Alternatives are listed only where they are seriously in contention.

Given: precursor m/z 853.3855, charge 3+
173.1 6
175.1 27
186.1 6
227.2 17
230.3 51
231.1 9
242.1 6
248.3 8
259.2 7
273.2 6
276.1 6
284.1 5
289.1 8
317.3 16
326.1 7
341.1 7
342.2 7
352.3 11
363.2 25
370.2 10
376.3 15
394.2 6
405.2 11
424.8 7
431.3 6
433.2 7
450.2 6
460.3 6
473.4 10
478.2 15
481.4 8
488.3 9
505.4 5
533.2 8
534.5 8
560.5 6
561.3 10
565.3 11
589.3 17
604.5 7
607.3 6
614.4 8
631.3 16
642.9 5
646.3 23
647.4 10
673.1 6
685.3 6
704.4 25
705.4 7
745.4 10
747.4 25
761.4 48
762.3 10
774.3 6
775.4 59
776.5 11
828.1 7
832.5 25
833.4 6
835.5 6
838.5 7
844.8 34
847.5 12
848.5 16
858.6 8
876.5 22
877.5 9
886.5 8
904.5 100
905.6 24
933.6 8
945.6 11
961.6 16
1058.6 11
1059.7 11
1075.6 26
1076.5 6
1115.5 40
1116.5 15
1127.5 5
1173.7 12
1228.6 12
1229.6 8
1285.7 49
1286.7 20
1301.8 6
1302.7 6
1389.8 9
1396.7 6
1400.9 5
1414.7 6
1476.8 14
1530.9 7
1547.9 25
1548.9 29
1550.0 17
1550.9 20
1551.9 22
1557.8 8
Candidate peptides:
1. (tmt)-SGGGTGEEPGSQGLN(-nh3)GEAGPEDSTR (70%)
Identified fragments:
175.1 y(1)
259.2 y(2)-NH3
276.1 y(2)
317.3 b(1)
363.2 y(3)
431.3 b(3)
478.2 y(4)
481.4 y(9)++
488.3 b(4)
561.3 a(5)
589.3 b(5)
607.3 y(5)
646.3 b(6)
647.4 b(6) 13C
704.4 y(6)
705.4 y(6) 13C
747.4 a(7)
761.4 y(7)
762.3 y(7) 13C
775.4 b(7)
776.5 b(7) 13C
828.1 y(17)++
832.5 y(8)
833.4 y(8) 13C
847.5 precursor-H2O+++
876.5 a(8)
886.5 b(8)-H2O
904.5 b(8)
905.6 b(8) 13C
961.6 y(9)
1058.6 b(10)
1115.5 y(11)
1116.5 y(11) 13C
1127.5 b(11)-H2O
1228.6 y(12)
1229.6 y(12) 13C
1285.7 y(13)
1286.7 y(13) 13C
1396.7 y(14)-NH3
1557.8 y(16)

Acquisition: Species of origin: Homo sapiens. The enzyme used for digestion was trypsin. Instrument: Orbitrap Fusion, HCD. Fragment m/z values are accurate only to about 0.5.